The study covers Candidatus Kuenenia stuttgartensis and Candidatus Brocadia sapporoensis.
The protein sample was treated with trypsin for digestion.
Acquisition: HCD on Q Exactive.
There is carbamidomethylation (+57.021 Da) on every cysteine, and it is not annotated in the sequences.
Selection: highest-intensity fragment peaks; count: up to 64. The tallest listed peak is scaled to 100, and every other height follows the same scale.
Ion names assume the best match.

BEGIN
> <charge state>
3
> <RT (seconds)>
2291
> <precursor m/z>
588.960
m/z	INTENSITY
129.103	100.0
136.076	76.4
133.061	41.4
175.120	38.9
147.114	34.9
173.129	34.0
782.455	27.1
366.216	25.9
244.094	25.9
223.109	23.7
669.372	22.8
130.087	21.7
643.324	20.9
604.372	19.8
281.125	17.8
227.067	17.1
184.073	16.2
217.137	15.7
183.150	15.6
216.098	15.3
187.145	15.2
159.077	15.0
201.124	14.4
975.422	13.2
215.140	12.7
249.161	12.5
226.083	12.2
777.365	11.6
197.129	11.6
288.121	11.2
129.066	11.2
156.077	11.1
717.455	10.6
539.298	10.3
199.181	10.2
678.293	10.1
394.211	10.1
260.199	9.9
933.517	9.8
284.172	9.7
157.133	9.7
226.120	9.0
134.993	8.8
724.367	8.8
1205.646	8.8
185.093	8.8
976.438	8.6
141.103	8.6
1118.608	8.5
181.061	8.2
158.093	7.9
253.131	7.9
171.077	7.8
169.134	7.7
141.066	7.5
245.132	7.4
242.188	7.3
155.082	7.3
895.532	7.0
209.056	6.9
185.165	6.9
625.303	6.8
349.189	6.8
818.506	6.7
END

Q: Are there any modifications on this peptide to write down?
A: No, there is none to report.

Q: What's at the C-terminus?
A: It is lysine (K).

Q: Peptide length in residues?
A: The peptide is 16 residues long.

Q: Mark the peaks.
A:
147.114,y1 +K
260.199,y2 +L
604.372,y5 +TDK
717.455,y6 +L
818.506,y7 +T
1118.608,y10 +GQD
1205.646,y11 +S
244.094,b2 +DQ
129.103,y1-H2O
130.087,y1-NH3
242.188,y2-H2O
226.083,b2-H2O
227.067,b2-NH3
216.098,a2

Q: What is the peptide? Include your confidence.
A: DQNTTSGQDTLTDKLK (99%)

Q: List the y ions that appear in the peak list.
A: y1, y2, y5, y6, y7, y10 and y11.

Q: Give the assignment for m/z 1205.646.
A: What appears at m/z 1205.646 is y11, namely the last 11 residues (SGQDTLTDKLK), charge 1+.